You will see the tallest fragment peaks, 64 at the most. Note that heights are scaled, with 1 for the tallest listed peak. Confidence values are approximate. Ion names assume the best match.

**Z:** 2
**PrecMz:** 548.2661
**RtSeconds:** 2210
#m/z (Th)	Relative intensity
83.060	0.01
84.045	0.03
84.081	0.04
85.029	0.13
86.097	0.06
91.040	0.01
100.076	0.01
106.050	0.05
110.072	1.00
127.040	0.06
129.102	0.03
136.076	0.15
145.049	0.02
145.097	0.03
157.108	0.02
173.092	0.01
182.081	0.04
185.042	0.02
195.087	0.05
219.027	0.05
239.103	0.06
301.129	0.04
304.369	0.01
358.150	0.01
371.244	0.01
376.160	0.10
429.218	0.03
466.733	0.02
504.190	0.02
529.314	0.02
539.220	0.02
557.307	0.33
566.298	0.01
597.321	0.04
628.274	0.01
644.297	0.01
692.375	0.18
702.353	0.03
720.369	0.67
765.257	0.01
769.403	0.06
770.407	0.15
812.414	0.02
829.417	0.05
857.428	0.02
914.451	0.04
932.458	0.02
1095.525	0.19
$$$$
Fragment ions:
immonium E-H2O	84.05
immonium L/I	86.10
immonium H	110.07
immonium Y	136.08
y1	182.08
int. HG	195.09
y2	239.10
int. YH	301.13
y3-H2O	358.15
b3	371.24
y3	376.16
b7 2+	429.22
a5	529.31
y4	539.22
b5	557.31
a6	692.38
b6-H2O	702.35
b6	720.37
b7	857.43
b8	914.45
prec	1095.53
Candidate sequences:
1) RTLGEYHGY [0.99]
Modifications: none | Chemical formula: C49H70N14O15 | Share of listed intensity explained: 76% | Bonds covered: 5 of 8 | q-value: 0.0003 | Protein match: Peroxidasin homolog (PXDN, Q92626) | Protein positions: 1045-1053 | Taxon: Homo sapiens | Observed mass: 1094.518 Da | Order taken from the database: R1-L3, G4-E5

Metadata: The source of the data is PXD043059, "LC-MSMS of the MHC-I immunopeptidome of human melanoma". Organism: Homo sapiens. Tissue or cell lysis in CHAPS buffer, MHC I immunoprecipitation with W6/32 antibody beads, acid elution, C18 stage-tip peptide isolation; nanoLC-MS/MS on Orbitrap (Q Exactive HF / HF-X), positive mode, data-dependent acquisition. Experimental condition: extract: MHC class I immunoprecipitated peptides. Enzyme field: none; sample not digested.